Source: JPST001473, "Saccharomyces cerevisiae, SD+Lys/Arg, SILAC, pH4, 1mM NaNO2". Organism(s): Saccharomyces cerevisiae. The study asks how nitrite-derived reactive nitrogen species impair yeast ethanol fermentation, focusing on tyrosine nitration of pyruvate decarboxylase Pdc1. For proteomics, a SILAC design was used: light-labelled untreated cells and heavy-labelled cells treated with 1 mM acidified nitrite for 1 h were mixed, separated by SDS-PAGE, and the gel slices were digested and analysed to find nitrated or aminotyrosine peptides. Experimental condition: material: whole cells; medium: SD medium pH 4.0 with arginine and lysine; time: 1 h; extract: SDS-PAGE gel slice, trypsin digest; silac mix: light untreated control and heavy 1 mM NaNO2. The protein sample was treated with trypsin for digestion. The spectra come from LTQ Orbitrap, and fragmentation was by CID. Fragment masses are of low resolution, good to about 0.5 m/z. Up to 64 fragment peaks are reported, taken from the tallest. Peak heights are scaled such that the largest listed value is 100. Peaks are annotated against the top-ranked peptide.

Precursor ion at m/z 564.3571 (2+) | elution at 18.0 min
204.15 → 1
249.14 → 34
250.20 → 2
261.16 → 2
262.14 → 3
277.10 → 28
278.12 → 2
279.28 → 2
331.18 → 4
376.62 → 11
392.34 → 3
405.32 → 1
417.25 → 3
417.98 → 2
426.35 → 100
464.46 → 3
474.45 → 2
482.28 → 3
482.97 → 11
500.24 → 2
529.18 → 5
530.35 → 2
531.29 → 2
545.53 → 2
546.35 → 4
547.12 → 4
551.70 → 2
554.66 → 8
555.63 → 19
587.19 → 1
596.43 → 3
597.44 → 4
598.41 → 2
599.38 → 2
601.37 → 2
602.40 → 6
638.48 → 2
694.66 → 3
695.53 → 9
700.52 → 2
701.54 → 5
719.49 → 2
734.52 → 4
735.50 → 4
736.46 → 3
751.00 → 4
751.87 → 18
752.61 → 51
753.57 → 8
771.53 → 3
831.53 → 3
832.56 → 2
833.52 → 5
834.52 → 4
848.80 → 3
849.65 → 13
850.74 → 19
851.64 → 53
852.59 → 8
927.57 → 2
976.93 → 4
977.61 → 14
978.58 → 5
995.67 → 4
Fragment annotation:
204.15 → y2+
555.63 → p-H2O++
602.40 → y6+
734.52 → b7-H2O+
752.61 → b7+
753.57 → b7+ iso1
Interpretation: ELGLLIITAGK, uncertain
Observed mass: 1126.700 Da